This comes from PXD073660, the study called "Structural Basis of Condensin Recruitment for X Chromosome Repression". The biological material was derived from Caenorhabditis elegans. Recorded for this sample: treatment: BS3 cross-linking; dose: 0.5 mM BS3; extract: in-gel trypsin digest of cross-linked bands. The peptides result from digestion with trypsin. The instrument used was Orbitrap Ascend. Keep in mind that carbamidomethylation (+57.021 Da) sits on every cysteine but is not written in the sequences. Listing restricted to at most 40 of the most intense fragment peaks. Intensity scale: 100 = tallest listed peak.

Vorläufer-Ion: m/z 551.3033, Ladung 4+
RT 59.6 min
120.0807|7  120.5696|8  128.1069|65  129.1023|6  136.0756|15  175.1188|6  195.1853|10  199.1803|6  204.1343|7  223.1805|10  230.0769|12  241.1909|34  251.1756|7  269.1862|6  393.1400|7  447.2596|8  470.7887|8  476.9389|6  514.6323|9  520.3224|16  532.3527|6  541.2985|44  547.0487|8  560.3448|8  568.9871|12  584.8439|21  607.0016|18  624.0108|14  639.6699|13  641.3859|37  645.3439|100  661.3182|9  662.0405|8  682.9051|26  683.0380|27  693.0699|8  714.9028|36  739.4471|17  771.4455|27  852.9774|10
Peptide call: [Acetyl]-ILDNYLM[Oxidation]LEVKDRPVIGR
ID confidence: likely, 70%
Other candidates: other - unlikely, 30%
Matched peaks:
* 128.1069 = a1
* 136.0756 = immonium Y
* 175.1188 = y1
* 230.0769 = int(DN)
* 241.1909 = a2
* 251.1756 = b2-H2O
* 269.1862 = b2
* 393.1400 = int(DNY)
* 470.7887 = y8++
* 476.9389 = y12+++
* 514.6323 = y13+++
* 520.3224 = y9++
* 547.0487 = precursor-NH3++++
* 568.9871 = y14+++
* 584.8439 = y10++
* 607.0016 = y15+++
* 641.3859 = y11++
* 645.3439 = y16+++
* 661.3182 = b5
* 682.9051 = y12-CH4SO++
* 683.0380 = y17+++
* 714.9028 = y12++
* 739.4471 = y13-CH4SO++
* 771.4455 = y13++
* 852.9774 = y14++